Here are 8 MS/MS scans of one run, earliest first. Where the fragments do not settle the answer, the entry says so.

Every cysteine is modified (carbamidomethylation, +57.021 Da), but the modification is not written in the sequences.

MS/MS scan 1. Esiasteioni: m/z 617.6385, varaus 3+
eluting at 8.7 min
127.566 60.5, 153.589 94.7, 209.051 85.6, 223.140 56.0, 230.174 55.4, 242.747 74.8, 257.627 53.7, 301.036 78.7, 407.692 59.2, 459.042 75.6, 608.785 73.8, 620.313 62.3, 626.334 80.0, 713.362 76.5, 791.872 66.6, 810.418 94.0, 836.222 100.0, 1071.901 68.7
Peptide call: TDTKNHTTAAPSGSLHGR [toss-up]
Fragment assignments: 810.42: y8, 626.33: y6, 713.36: y7

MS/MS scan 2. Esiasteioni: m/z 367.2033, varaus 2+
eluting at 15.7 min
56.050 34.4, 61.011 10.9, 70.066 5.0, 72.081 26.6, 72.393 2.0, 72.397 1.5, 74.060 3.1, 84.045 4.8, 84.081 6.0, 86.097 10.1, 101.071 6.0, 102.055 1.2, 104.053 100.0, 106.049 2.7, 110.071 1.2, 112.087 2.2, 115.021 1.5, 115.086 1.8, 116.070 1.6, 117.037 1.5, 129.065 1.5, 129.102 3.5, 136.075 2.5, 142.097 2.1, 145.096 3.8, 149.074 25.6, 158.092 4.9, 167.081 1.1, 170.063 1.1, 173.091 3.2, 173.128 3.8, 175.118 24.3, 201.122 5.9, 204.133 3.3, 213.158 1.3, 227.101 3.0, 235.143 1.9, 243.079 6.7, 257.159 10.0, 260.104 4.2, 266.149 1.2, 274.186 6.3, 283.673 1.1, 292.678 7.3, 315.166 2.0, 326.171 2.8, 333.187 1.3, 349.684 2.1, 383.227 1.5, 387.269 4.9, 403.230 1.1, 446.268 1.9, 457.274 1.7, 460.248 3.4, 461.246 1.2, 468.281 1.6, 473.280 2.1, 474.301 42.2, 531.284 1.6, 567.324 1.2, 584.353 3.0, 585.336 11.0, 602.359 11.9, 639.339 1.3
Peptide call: not identified

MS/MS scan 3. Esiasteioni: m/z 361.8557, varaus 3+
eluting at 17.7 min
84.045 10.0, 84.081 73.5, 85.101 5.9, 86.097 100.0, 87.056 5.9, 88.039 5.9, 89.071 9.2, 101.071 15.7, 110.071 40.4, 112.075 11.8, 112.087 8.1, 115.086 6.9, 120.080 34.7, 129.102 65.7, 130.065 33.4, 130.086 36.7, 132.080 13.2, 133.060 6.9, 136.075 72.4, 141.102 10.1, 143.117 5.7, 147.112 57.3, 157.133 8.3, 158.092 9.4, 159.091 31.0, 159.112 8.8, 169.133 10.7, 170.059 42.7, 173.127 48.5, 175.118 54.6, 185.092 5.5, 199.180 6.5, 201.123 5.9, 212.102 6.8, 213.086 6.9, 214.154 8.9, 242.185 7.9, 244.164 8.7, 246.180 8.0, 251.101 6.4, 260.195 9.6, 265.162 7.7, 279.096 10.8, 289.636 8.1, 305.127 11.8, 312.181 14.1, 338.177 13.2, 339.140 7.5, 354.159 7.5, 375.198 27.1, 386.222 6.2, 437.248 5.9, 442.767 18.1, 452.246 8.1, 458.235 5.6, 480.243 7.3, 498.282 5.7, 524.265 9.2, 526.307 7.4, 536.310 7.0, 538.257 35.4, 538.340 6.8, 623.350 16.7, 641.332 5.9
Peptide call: APDQQHFLK [very likely]
Mods: none
Mass error: -5.2 ppm
Matched intensity: 41%
Bonds covered: 4 of 8
Species: Nitrospira moscoviensis
Residues the ladder does not order: D3-F7
Fragment assignments: 86.10: imm L/I, 84.08: imm K-NH3, 129.10: y1-H2O, 147.11: y1, 110.07: imm H, 130.09: y1-NH3, 120.08: imm F, 101.07: imm Q, 338.18: y8(3+), 141.10: a2, 84.05: imm Q-NH3, 260.20: y2, 242.19: y2-H2O, 88.04: imm D, 458.24: y7(2+)

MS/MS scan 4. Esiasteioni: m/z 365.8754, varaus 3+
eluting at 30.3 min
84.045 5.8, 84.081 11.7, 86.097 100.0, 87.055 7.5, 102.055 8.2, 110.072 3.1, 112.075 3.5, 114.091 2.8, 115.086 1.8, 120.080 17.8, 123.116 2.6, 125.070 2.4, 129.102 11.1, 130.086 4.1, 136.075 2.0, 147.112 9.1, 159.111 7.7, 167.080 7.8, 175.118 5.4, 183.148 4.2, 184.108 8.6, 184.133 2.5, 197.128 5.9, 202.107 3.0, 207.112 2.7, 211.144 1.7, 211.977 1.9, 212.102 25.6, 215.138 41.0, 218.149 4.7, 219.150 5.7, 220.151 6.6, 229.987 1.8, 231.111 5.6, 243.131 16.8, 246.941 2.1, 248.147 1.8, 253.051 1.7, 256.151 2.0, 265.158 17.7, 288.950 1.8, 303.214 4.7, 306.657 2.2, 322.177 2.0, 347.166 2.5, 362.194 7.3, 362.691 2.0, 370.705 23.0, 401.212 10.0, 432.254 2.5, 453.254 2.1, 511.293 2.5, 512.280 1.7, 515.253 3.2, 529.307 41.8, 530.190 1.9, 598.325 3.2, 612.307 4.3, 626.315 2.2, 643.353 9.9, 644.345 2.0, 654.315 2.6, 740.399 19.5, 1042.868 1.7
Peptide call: LELPNPERK [near certain]
Mods: none
Mass error: -3.7 ppm
Matched intensity: 73%
Bonds covered: 7 of 8
Species: Nitrospira moscoviensis
Residues the ladder does not order: L1-E2
Fragment assignments: 86.10: imm L/I, 529.31: y4, 215.14: a2, 212.10: int(PN), 370.71: y6(2+), 740.40: y6, 265.16: y4(2+), 243.13: b2, 84.08: imm K-NH3, 129.10: y1-H2O, 643.35: y5, 147.11: y1, 184.11: int(PN-CO), 102.06: imm E, 87.06: imm N, 362.19: y6-NH3(2+), 84.05: imm E-H2O, 303.21: y2, 183.15: int(LP-CO), 130.09: y1-NH3, 511.29: y4-H2O, 432.25: y3, 626.32: y5-NH3, 322.18: y5(2+), 256.15: y4-H2O(2+), 512.28: y4-NH3, 211.14: int(LP)

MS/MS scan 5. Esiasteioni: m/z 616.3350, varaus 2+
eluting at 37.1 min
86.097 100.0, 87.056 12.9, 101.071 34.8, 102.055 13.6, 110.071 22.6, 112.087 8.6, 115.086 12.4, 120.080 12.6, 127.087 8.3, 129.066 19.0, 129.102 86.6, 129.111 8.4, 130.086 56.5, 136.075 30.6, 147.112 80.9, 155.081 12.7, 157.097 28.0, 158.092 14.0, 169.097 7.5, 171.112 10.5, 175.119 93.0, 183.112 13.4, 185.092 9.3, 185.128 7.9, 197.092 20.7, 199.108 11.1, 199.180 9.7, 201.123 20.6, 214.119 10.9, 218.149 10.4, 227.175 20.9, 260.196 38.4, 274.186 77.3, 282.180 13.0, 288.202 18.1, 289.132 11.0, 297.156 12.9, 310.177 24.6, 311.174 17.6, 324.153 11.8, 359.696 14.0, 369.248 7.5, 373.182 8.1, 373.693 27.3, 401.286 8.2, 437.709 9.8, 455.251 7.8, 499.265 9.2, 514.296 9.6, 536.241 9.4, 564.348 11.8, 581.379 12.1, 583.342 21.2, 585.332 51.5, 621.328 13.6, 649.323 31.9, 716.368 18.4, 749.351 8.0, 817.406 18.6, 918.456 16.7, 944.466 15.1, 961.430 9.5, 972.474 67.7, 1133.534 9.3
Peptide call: TDRYLPPELK [near certain]
Mods: none
Mass error: -4.4 ppm
Matched intensity: 42%
Bonds covered: 6 of 9
Species: Nitrospira moscoviensis
Residues the ladder does not order: T1-R3, P7-E8
Fragment assignments: 86.10: imm L/I, 129.10: y1-H2O, 147.11: y1, 972.47: b8, 130.09: y1-NH3, 260.20: y2, 649.32: b5, 136.08: imm Y, 373.69: b6(2+), 583.34: y5, 102.06: imm E, 621.33: a5, 324.15: int(PPE), 536.24: b4, 112.09: imm R-NH3, 373.18: b3

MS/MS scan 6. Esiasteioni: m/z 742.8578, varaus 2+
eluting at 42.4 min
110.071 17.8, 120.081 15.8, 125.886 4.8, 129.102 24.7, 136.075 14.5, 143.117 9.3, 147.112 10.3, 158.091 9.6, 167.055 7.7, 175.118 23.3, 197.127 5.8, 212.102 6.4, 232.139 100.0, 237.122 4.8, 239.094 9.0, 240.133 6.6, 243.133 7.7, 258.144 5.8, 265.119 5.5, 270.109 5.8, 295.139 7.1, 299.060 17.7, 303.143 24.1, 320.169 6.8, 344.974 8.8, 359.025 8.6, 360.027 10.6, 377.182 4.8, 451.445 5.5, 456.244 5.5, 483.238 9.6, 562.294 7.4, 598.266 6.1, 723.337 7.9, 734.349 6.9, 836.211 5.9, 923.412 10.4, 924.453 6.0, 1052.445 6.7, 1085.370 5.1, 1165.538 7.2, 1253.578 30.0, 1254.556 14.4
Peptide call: YRLEAEGATFDGR [near certain]
Mods: none
Mass error: -3.0 ppm
Matched intensity: 55%
Bonds covered: 6 of 12
Species: Nitrospira moscoviensis
Residues the ladder does not order: Y1-R2, A5-E6, G7-D11
Fragment assignments: 232.14: y2, 1253.58: b11, 303.14: b2-NH3, 175.12: y1, 120.08: imm F, 136.08: imm Y, 923.41: y9, 158.09: y1-NH3, 723.34: y7, 243.13: int(LE), 562.29: b4, 1165.54: y11, 734.35: parent-NH3(2+), 320.17: b2, 1052.45: y10, 377.18: int(GATF)

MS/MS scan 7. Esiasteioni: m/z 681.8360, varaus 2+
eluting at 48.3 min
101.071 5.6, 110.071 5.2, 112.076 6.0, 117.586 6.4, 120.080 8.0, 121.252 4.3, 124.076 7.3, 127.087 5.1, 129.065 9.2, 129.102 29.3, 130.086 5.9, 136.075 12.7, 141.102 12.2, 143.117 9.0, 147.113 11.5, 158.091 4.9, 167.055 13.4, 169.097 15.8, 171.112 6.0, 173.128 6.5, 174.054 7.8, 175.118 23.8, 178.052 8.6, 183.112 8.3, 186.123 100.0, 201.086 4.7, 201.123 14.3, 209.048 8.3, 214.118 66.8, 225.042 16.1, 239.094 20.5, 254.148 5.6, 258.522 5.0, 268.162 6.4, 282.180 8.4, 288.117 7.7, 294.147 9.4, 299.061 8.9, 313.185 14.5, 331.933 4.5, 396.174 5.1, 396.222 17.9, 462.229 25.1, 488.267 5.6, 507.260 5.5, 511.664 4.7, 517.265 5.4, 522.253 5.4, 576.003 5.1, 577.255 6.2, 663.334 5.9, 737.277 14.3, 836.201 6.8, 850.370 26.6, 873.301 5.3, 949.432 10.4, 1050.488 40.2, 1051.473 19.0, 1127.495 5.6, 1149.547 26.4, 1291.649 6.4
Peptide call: NVVTVLCDTGER [near certain]
Mods: only the fixed ones
Mass error: -2.5 ppm
Matched intensity: 51%
Bonds covered: 7 of 11
Species: Nitrospira moscoviensis
Residues the ladder does not order: N1-V2, L6-C7, T9-E11
Fragment assignments: 186.12: a2, 214.12: b2, 1050.49: y9, 850.37: y7, 1149.55: y10, 462.23: y4, 175.12: y1, 396.22: b4-H2O, 313.19: b3, 201.12: int(VT), 949.43: y8, 183.11: int(VT-H2O), 288.12: int(TGE), 173.13: int(VT-CO), 577.26: y5, 158.09: y1-NH3

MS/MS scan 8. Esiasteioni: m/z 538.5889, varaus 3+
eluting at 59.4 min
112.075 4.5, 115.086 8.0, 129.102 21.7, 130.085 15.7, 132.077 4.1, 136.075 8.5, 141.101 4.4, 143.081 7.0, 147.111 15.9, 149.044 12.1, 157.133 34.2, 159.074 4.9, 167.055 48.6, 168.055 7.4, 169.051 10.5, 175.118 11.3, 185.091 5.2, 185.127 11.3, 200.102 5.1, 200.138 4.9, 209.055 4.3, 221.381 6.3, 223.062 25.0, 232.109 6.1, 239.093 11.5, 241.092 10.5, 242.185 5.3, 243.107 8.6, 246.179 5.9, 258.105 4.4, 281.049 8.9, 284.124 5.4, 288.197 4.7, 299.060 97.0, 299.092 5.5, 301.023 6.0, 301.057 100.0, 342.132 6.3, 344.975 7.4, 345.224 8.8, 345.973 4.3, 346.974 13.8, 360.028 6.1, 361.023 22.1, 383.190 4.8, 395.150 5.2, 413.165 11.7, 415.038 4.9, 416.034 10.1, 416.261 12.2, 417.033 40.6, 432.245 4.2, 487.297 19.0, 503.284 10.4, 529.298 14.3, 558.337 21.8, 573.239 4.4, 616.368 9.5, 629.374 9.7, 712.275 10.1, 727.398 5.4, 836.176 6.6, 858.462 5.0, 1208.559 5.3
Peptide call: AAPDEAPSDMAAAAGLR [very likely]
Mods: none
Mass error: -4.1 ppm
Matched intensity: 12%
Bonds covered: 7 of 16
Species: Nitrospira moscoviensis
Residues the ladder does not order: P3-M10, G15-L16
Fragment assignments: 558.34: y6, 487.30: y5, 416.26: y4, 175.12: y1, 629.37: y7, 345.22: y3, 115.09: a2, 143.08: b2

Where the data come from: Taxonomy: Nitrospira moscoviensis. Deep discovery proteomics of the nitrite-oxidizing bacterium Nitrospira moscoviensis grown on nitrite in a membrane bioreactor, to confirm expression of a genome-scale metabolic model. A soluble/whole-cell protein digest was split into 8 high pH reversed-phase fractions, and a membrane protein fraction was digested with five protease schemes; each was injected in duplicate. Sample details: run type: fraction series; strain: M-1; genome: NZ_CP011801.1; material: cells; medium: NOB mineral salts medium with nitrite; setting: membrane bioreactor, steady state; extract: soluble protein fraction, high pH reversed-phase fractionated; fraction: high pH fraction 3. Enzyme: trypsin. The instrument used was Q Exactive.